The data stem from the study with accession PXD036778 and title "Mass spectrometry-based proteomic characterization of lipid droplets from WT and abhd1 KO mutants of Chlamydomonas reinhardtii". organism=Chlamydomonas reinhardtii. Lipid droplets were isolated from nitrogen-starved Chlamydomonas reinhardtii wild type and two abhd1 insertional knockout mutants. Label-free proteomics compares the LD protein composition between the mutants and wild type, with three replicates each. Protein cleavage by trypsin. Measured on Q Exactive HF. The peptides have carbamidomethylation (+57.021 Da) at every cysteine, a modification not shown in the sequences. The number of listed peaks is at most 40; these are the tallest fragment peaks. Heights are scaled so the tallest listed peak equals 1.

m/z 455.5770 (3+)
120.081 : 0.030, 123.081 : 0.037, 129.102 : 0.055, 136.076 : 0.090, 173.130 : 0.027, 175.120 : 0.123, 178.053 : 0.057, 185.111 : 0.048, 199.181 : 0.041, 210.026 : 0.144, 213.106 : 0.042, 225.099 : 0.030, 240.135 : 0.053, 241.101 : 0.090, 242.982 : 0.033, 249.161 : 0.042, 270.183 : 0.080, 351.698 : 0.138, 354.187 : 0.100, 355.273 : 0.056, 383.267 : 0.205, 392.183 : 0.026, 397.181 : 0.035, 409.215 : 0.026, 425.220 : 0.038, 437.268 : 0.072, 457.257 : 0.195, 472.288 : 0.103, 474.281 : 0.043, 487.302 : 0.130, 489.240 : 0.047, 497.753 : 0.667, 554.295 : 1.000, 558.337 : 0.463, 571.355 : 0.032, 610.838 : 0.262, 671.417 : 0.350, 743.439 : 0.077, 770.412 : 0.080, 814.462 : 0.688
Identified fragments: 175.120: y1+ +R | 351.698: y5++ | 497.753: y7++ +YE | 554.295: y8++ +L | 610.838: y9++ +L | 489.240: y7-NH3++ | 240.135: b3-H2O+ | 136.076: immonium Y
Likeliest peptide: GSLLYEERLER - 0.99
Modified residues: none
Monoisotopic mass: 1363.7096 Da
Error: -0.3 ppm
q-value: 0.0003
Protein match: peptidylprolyl isomerase (CHLRE_02g092250v5, A0A2K3E1B6)
Location: 196-206
Measured neutral mass: 1363.709 Da